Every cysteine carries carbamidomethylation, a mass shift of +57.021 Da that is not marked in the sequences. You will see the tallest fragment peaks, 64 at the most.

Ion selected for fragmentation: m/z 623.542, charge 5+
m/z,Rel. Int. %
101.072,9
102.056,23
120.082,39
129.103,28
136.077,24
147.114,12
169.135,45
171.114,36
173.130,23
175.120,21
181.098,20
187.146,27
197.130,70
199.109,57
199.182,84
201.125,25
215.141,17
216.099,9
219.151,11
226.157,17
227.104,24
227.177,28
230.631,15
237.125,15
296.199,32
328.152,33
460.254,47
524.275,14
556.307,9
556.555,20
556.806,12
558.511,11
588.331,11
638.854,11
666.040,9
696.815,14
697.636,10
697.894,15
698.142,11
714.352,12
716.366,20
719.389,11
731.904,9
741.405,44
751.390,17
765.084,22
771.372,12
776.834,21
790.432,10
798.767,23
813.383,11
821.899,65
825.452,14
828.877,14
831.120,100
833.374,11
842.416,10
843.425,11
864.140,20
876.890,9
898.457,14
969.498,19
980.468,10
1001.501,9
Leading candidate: TPEPVVPTAPELRPSTSTDRPVTPKPTSR [probable]
Mods: none
Calculated monoisotopic mass: 3112.6517 Da
Share of listed intensity explained: 36%
Bond coverage: 10 of 28
Observed mass: 3112.674 Da
Stretches of unproven order: T1-P2, P4-V5, P10-E11, L12-K25, P26-S28
Peak assignments:
102.056  imm(E)
171.114  a2
175.120  y1
181.098  b2-H2O
199.109  b2
230.631  y4++
296.199  int PVV
328.152  b3
460.254  y4
524.275  b5
666.040  y18+++
741.405  y20+++
765.084  y21+++
798.767  y22+++
831.120  y23+++
864.140  y24+++

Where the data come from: Taxonomy: Homo sapiens. Protease used: trypsin. Fragmentation was done with HCD.